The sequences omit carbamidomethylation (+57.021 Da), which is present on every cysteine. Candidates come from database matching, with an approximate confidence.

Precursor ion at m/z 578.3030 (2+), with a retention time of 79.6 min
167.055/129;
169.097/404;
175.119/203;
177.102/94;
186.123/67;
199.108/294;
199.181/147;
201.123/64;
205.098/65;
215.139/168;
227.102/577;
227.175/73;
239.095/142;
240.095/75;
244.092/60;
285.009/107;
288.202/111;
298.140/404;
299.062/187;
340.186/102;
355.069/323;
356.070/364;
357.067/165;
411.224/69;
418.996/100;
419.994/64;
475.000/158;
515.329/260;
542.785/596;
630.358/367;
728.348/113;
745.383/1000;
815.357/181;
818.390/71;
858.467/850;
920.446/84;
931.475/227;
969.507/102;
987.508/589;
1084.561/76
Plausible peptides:
1. APELN(+0.98)DQVLR: high, 99%
Molecular formula: C49H82N14O18 | Theoretical neutral mass: 1154.5932 Da | Intensity explained: 66% | Bonds covered: 8 of 9 | Organism: Aquifex aeolicus | Observed mass: 1154.591 Da | Stretches of unproven order: Q7-V8
Annotated peaks:
169.097: b2
175.119: y1
199.108: PE-CO internal
227.102: PE internal
244.092: DQ internal
288.202: y2
298.140: b3
340.186: PEL internal
411.224: b4
515.329: y4
542.785: y9++
630.358: y5
745.383: y6
858.467: y7
969.507: y8-H2O
987.508: y8
1084.561: y9

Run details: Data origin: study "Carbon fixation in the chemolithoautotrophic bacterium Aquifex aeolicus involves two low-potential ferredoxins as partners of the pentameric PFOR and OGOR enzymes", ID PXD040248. Origin (species): Aquifex aeolicus. Sample details: strain: VF5; material: cells; medium: SME mineral medium with thiosulfate under H2/CO2; time: late exponential phase; extract: total protein extract (5% SDS), S-Trap digestion. The digesting enzyme was trypsin. For these measurements the instrument was Q Exactive and fragmentation was done by HCD.